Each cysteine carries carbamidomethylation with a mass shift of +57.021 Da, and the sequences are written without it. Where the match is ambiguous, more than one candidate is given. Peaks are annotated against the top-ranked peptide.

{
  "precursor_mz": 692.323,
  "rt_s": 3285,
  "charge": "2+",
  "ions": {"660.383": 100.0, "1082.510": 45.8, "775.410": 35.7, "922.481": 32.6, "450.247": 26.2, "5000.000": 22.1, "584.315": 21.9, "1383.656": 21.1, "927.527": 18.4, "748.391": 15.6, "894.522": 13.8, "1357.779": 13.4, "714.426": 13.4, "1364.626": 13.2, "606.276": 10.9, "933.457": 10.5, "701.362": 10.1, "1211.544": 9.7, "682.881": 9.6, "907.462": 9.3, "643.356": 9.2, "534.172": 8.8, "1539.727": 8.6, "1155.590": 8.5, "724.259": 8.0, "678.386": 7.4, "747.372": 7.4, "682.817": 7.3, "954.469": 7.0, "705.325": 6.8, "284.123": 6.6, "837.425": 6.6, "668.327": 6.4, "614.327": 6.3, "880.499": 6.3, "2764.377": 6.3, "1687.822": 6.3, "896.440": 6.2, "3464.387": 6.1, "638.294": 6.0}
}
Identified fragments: 450.247: y3, 660.383: y5, 775.410: y6, 922.481: y7, 1082.510: y8, 1211.544: y9, 606.276: y9^2+, 724.259: b6, 643.356: y5-17, 284.123: b3-18
Shortlist:
1) ATECFDPIFQR [0.99]
Modifications: only the fixed ones | Formula: C61H90N16O19S | Monoisotopic mass: 1382.6289 Da | Explained intensity: 48% | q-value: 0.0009 | Neutral mass: 1382.631 Da

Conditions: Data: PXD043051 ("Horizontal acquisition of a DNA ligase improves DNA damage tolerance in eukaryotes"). Material from Adineta vaga was analysed. The sample: material: whole animal soluble protein extract. Digestion: trypsin. The experiment used timsTOF Pro as its mass spectrometer.